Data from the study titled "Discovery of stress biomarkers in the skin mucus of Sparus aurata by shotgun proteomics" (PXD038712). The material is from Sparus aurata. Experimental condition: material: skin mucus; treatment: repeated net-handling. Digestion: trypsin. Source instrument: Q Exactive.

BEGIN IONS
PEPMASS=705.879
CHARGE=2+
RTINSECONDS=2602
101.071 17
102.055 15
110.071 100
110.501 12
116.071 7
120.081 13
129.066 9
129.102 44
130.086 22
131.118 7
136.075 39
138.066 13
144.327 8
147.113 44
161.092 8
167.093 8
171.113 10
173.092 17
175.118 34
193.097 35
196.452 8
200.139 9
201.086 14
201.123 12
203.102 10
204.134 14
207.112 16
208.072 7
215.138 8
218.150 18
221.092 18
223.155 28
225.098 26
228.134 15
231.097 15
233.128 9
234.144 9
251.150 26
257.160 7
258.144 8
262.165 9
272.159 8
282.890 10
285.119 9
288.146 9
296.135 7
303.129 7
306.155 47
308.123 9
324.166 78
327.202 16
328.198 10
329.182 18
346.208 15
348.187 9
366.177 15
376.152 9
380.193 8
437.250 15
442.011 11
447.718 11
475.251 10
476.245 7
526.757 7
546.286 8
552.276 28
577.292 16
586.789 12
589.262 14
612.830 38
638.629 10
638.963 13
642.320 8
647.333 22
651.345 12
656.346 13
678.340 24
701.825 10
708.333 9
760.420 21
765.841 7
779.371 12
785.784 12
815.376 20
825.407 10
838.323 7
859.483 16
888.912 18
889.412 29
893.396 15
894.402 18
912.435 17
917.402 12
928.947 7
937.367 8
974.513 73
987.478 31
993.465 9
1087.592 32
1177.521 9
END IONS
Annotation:
Imm-H	110.07
b3	324.17
y9	974.51
b3-18	306.16
y1-18	129.10
y1	147.11
y11^2	612.83
y10	1087.59
b5	552.28
y6	647.33
y1-17	130.09
y7	760.42
y3-17	329.18
y2	218.15
Imm-Q	101.07
y8	859.48
Imm-E	102.06
int(HID)	366.18
y3	346.21
b4	437.25
y12^2	656.35
y2-17	201.12
b6	651.35
y3-18	328.20
y4	475.25
y2-18	200.14
y5	546.29
Possible identities:
1. VSHIDVITAEQAK, 90%
Mods: none
Elemental formula: C61H103N17O21
Explained intensity: 44%
Bonds covered: 12 of 12
Taxon: Sparus aurata
Order not shown by the fragments: none